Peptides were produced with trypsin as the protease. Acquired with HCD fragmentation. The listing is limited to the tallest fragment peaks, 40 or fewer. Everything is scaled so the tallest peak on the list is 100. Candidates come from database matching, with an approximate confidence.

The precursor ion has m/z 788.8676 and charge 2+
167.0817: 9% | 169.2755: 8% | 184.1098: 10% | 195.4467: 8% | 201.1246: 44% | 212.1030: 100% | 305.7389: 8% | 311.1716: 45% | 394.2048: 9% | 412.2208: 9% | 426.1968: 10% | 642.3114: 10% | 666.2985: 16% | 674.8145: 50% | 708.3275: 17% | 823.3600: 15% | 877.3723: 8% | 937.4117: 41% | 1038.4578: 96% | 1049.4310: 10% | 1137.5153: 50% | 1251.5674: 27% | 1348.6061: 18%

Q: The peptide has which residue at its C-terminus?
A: That is lysine (K).

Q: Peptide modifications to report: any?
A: Yes, the peptide has carbamidomethylation on C11.

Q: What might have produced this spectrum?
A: DIPNVTNDNTC[Carbamidomethyl]SVK 99%

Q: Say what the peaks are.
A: 708.33 [y6+]; 823.36 [y7+]; 937.41 [y8+]; 1038.46 [y9+]; 1137.52 [y10+]; 1251.57 [y11+]; 1348.61 [y12+]; 674.81 [y12++]; 666.30 [y12-NH3++]; 201.12 [a2+]; 184.11 [PN-CO internal]; 212.10 [PN internal]; 311.17 [PNV internal]; 412.22 [PNVT internal]

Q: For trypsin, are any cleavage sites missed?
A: There are none.

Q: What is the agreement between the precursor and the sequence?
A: Theory gives m/z 788.8672; the error is then +0.5 ppm.

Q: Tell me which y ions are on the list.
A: y6, y7, y8, y9, y10, y11 and y12.